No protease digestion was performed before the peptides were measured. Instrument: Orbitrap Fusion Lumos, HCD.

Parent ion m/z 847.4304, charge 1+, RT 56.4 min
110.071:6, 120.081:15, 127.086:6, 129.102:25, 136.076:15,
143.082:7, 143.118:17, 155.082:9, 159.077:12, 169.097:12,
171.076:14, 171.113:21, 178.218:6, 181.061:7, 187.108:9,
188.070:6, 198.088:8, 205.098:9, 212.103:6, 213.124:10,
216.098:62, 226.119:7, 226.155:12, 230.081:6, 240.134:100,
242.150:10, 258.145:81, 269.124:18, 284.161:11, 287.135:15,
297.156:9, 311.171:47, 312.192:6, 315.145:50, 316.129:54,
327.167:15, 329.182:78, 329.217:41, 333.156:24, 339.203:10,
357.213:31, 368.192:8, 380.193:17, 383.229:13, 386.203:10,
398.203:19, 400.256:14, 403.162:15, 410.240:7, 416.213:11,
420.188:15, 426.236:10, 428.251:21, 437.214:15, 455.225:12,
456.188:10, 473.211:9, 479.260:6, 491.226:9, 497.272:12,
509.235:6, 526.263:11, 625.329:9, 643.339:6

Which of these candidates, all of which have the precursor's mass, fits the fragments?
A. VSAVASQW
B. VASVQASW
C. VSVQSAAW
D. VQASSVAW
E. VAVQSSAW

Option A, VSAVASQW. Per candidate, the matched b and y ions number 9 for A, 6 for B, 3 for C, 3 for D and 3 for E.

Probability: 0.99
Explained peaks: b2 = 187.108; y1 = 205.098; int(AVA) = 242.150; b3 = 258.145; int(ASQ-H2O) = 269.124; int(ASQ) = 287.135; y2-H2O = 315.145; int(SAVA) = 329.182; a4 = 329.217; y2 = 333.156; b4-H2O = 339.203; b4 = 357.213; int(VASQ) = 386.203; a5 = 400.256; b5-H2O = 410.240; y3 = 420.188; b5 = 428.251; y4-H2O = 473.211; y4 = 491.226; b6-H2O = 497.272; b7-H2O = 625.329; b7 = 643.339